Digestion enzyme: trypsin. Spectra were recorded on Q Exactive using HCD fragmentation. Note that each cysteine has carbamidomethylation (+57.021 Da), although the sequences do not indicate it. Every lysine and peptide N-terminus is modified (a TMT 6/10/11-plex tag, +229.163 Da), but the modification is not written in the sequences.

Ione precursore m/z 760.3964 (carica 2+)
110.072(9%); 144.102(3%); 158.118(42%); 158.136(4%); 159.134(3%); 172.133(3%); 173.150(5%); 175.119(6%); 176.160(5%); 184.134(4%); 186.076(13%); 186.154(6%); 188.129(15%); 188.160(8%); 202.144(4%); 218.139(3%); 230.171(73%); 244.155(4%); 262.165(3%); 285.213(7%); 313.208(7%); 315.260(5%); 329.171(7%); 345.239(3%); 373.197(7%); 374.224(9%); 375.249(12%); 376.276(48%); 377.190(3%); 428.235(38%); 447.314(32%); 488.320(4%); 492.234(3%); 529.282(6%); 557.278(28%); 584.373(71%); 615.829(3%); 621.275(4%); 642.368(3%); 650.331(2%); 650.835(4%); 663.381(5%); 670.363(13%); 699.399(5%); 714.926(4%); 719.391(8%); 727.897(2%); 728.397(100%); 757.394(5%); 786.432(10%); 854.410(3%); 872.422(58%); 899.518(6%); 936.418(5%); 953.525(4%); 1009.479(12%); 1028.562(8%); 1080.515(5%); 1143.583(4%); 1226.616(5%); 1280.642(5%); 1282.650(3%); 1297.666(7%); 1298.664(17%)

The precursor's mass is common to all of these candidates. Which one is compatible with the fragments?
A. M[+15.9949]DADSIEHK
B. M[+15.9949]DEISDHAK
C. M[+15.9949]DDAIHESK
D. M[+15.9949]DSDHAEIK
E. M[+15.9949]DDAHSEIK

B, namely M[+15.9949]DEISDHAK.

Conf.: confident, 99%
Peak labels:
ion	m/z
immonium H	110.072
intact tag	230.171
y1	376.276
b2-CH4SO	428.235
y2	447.314
b2	492.234
b3-CH4SO	557.278
y3	584.373
b3	621.275
b4-CH4SO	670.363
y4	699.399
precursor-CH4SO 2+	728.397
b5-CH4SO	757.394
y5	786.432
b6-CH4SO	872.422
y6	899.518
b6	936.418
b7-CH4SO	1009.479
y7	1028.562
b8-CH4SO	1080.515
y8	1143.583